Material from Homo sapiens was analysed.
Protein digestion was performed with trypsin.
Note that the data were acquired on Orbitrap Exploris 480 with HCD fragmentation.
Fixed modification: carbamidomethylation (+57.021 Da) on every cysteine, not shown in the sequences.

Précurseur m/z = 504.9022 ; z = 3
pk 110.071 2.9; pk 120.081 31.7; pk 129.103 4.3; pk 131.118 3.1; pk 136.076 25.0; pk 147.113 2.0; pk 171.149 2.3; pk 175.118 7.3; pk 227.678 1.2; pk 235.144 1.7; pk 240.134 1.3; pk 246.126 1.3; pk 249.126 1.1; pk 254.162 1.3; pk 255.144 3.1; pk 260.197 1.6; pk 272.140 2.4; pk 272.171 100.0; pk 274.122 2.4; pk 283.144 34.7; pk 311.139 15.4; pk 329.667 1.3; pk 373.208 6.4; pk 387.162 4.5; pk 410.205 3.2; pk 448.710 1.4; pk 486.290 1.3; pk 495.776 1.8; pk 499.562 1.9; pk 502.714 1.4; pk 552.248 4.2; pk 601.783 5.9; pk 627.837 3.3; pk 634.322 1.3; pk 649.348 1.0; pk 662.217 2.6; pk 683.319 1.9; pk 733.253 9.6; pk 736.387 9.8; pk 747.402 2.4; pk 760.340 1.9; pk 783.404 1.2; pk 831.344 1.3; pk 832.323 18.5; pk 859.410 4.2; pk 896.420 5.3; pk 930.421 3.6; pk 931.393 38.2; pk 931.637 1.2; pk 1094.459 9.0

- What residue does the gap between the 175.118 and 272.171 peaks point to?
  With a residue mass of 97.053, proline (P) matches the gap of 97.053.

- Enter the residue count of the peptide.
  It contains 12 residues.

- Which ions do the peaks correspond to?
  175.118 y1, 272.171 y2, 329.667 y5(2+), 502.714 y8(2+), 552.248 y9(2+), 601.783 y10(2+), 683.319 y11(2+), 311.139 b2, 410.205 b3, 254.162 y2-H2O, 255.144 y2-NH3, 283.144 a2, 387.162 internal DN(+0.98)R, 120.081 imm F, 136.076 imm Y

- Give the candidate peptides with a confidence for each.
  FYVVACDN(+0.98)RDPR
Assignment confidence: 95%
Other contenders: none

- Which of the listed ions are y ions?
  y1, y2, y5, y8, y9, y10 and y11.

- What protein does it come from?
  Eosinophil cationic protein (RNASE3, P12724), residues 133 to 144.

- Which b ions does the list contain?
  b2 and b3.